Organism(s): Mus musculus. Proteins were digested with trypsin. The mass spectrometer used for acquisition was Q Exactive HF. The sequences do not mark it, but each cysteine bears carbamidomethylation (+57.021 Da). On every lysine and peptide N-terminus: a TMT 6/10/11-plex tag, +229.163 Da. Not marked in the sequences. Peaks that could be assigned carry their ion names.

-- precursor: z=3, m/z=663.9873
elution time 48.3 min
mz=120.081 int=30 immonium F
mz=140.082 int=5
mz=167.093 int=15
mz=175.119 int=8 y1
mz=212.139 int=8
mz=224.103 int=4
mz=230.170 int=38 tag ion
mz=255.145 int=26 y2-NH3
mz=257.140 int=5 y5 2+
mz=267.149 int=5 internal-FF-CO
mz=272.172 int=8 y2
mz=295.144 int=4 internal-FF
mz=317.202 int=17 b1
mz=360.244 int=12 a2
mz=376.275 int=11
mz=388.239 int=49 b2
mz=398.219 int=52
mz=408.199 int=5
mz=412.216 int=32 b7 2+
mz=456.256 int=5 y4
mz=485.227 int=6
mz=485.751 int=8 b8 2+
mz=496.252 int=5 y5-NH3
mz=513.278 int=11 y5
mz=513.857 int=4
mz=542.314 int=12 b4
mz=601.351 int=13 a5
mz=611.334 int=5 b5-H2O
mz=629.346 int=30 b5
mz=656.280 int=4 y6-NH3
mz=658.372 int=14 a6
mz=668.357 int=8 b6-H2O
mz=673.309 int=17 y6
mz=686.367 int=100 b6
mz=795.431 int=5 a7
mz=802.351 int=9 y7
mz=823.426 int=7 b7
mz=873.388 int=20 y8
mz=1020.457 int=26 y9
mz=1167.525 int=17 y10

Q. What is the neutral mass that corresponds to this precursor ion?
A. Take the m/z, subtract 1.00728, multiply what remains by 3, and you get 1988.940 Da.

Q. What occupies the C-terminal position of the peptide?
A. Arginine, R.

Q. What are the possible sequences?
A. SAPGSGHFFAECGPSPR, confident, 99%